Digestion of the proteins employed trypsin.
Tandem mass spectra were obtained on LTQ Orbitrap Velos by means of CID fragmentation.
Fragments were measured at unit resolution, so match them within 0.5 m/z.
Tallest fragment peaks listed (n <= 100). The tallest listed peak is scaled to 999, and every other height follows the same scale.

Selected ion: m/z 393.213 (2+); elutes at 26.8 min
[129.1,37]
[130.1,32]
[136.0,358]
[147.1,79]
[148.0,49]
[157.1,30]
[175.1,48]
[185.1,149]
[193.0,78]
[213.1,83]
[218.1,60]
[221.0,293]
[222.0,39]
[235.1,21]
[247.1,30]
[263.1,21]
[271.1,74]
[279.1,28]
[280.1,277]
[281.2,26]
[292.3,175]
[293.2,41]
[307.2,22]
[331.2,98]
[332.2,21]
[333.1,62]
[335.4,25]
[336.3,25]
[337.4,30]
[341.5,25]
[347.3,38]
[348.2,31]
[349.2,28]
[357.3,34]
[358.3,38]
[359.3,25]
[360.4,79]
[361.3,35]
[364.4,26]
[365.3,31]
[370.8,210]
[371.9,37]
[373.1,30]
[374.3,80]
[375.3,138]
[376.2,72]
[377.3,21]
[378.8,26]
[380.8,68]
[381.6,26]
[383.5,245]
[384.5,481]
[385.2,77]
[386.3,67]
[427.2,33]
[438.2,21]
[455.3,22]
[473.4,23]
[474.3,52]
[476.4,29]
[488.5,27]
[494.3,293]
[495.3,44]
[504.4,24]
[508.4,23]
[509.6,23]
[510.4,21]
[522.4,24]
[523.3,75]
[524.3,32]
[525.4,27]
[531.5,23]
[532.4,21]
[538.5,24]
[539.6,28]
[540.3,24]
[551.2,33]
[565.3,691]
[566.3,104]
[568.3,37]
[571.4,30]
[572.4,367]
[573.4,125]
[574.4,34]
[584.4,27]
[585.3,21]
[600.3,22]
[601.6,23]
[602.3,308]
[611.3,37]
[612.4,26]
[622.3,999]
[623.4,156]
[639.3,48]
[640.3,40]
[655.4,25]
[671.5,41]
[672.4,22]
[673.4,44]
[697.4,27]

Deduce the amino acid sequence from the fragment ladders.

A precursor at m/z 393.213 with charge 2+ means a neutral mass of 784.411 Da.

In the y series, reading runs from the C-terminus and begins at water plus a proton (19.018):
y1 147.1: +128.1 = K/Q
y2 218.1: +71.0 = A
y3 331.2: +113.1 = L/I
y4 494.3: +163.1 = Y
y5 565.3: +71.0 = A
y6 622.3: +57.0 = G
What is left from the last y ion to MH+: 163.1 = Y

b series | from N-terminus | start H+ (1.007):
b2 221.0: +220.0 = a gap that may be G + Y (this step gives no order)
b3 292.3: +71.3 = A
b4 455.3: +163.0 = Y
b5 568.3: +113.0 = L/I
b6 639.3: +71.0 = A
Last b ion to MH+ minus water: 128.1 = K/Q

With a calculated mass of 784.412 Da, YGAYLAK is the matched peptide. The masses do not tell L from I or K from Q, so that choice is not read from the ladders.

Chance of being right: 99%
Peak labels: y1 = 147.1, y2 = 218.1, y3 = 331.2, y4 = 494.3, y5 = 565.3, y6 = 622.3, b2 = 221.0, b3 = 292.3, b4 = 455.3, b5 = 568.3, b6 = 639.3, prec-H2O 2+ = 384.5, y4 iso1 = 495.3, y5 iso1 = 566.3, y6 iso1 = 623.4